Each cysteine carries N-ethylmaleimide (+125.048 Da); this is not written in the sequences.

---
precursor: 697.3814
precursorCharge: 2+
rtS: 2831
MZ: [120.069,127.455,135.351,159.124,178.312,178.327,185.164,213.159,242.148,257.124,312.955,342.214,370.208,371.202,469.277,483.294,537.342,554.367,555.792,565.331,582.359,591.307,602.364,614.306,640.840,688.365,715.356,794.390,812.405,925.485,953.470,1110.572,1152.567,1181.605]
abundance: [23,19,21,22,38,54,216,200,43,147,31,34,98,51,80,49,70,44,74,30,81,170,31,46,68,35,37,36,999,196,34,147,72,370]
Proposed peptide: LVAGQIPTGWSHK (very high, 99%)
Precursor error: -2.2 ppm
Explained intensity: 86%
Bonds covered: 9 of 12
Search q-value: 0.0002
Order not fixed by the main ion series: G4-Q5, G9-W10, H12-K13
Peak annotations:
- y7, 812.405
- y11, 1181.605
- a2, 185.164
- b2, 213.159
- y8, 925.485
- y11 2+, 591.307
- b11, 1110.572
- internal AGQ, 257.124
- internal AGQI, 370.208
- b6, 582.359
- b5, 469.277
- y10 2+, 555.792
- y12 2+, 640.840
- y3, 371.202
- y5, 614.306
- a6, 554.367
- internal QI, 242.148
- y6, 715.356
- y7-H2O, 794.390
- precursor-H2O 2+, 688.365
- b6-NH3, 565.331

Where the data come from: Species listed for the study: Yarrowia lipolytica and Rhodotorula toruloides. Experimental condition: strain: IFO0880; material: cells; method: label-free data-dependent acquisition, Orbitrap Fusion Lumos. Digestion protease: trypsin. MS/MS fragmentation: HCD.